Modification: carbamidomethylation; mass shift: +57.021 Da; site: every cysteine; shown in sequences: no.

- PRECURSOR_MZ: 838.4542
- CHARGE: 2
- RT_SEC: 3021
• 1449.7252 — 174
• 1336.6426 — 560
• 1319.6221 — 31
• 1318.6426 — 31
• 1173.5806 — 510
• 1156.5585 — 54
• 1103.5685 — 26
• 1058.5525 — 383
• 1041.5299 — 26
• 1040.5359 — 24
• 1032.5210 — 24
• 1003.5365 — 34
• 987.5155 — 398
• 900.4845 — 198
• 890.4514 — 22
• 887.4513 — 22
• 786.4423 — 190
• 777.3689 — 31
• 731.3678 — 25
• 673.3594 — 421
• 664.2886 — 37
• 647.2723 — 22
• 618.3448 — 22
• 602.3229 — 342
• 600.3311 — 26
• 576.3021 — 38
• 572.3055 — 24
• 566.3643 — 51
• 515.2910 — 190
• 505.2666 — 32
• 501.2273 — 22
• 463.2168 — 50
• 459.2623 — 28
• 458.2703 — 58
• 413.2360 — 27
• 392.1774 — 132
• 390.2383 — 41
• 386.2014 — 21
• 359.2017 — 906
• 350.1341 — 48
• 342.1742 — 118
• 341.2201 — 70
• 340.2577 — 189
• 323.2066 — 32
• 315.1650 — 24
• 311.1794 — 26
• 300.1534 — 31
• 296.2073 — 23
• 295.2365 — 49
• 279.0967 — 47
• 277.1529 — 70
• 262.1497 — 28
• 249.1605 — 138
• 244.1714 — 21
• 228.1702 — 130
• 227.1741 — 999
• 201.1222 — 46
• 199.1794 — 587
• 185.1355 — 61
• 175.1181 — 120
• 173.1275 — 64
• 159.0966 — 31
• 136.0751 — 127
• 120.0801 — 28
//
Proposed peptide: unknown

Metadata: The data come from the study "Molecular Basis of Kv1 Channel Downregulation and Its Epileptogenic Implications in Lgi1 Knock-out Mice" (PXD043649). Organism(s): Mus musculus. The sample: extract: anti-Kv1.2 immunoprecipitate (CHAPS-solubilised). Digestion: trypsin. The measurements were made on Q Exactive.